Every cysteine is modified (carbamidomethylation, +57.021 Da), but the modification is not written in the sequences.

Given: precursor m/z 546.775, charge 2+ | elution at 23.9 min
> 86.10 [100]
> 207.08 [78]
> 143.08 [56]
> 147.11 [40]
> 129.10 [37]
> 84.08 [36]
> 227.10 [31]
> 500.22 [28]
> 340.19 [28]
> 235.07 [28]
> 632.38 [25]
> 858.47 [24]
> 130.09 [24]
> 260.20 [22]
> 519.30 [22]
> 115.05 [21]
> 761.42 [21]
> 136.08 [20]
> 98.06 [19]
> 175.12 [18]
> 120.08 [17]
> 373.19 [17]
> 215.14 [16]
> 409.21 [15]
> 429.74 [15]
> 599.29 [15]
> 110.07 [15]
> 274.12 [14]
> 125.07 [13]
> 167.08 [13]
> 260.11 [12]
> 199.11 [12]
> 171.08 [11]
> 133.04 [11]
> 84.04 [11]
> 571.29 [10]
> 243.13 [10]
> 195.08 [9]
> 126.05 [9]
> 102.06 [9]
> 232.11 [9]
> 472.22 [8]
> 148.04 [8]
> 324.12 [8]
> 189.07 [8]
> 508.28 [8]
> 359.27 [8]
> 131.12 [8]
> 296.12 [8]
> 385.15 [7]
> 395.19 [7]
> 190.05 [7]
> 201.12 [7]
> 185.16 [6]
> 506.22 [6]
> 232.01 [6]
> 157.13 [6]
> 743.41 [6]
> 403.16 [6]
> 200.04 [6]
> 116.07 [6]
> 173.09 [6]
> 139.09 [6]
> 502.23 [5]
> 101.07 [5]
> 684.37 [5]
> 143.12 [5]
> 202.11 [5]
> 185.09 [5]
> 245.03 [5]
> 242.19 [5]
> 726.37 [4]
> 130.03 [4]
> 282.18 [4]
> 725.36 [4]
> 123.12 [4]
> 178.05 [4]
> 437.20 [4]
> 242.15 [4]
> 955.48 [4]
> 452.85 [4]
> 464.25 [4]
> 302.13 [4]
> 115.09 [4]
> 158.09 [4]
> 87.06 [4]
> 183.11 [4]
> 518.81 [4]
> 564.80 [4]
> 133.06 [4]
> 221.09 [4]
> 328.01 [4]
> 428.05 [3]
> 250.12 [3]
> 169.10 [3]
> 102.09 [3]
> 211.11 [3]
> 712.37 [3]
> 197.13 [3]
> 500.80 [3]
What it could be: {"M[+15.9949]SPELCVLK": "confident, 99%"}
Chemical formula: C46H81N11O15S2
Calculated monoisotopic mass: 1091.5355 Da
Explained intensity: 52%
Backbone bonds with an ion: 7 of 8
Neutral mass: 1091.535 Da
Order not shown by the fragments: M1-S2
Explained peaks:
147.11 y1
260.20 y2
359.27 y3
519.30 y4
632.38 y5
761.42 y6
858.47 y7
429.74 y7^2
235.07 b2
129.10 y1-H2O
130.09 y1-NH3
242.19 y2-H2O
743.41 y6-H2O
464.25 y8-H2O^2
171.08 b2-CH4SO
207.08 a2
340.19 PEL internal
373.19 LCV internal
385.15 ELC-H2O internal
403.16 ELC internal
500.22 PELC internal
502.23 ELCV internal
599.29 PELCV internal
712.37 PELCVL internal
84.04 immonium E-H2O
84.08 immonium K-NH3
86.10 immonium L/I
102.06 immonium E
133.04 immonium C(cam)

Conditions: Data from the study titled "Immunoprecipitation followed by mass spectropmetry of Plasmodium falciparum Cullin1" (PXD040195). Sampled organism(s): Plasmodium falciparum 3D7. Proteolysis was carried out with trypsin. Fragmentation was carried out by HCD, with Q Exactive HF as the instrument.